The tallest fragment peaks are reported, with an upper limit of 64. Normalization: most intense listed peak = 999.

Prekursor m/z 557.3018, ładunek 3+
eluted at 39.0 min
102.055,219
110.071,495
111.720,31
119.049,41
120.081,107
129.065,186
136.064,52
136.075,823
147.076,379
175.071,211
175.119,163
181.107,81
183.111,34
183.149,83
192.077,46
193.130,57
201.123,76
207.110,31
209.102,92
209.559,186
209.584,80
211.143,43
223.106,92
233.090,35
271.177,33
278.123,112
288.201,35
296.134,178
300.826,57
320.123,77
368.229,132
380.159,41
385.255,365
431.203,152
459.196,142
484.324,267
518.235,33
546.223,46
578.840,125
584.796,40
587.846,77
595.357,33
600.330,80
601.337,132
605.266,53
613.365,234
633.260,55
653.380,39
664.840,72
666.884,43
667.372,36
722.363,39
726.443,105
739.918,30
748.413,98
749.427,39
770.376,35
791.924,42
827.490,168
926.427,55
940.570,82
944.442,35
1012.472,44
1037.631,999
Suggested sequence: SSYSAHPLTLEVPIR, probability 0.99
Theoretical neutral mass: 1668.8835 Da
Error: +0.0 ppm
Share of listed intensity explained: 77%
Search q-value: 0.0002
Measured neutral mass: 1668.884 Da
Stretches of unproven order: S4-A5
Assigned peaks: 1037.631 y9, 136.075 imm Y, 110.071 imm H, 147.076 a2, 385.255 y3, 484.324 y4, 613.365 y5, 102.055 imm E, 175.071 b2, 296.134 int SAH, 827.490 y7, 175.119 y1, 459.196 int YSAH, 368.229 y3-NH3, 578.840 y10-H2O++, 278.123 int SAH-H2O, 726.443 y6, 748.413 y13++, 209.102 int AH, 183.149 int PL-CO, 940.570 y8, 181.107 int AH-CO, 320.123 b3-H2O, 587.846 y10++, 193.130 y3++, 926.427 b9-H2O, 633.260 b6, 605.266 a6, 211.143 int PL, 666.884 y12++, 791.924 y14++, 653.380 int PLTLEV, 944.442 b9, 288.201 y2, 271.177 y2-NH3, 595.357 y5-H2O

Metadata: The proteins had been digested by trypsin. Data were collected on Q Exactive HF.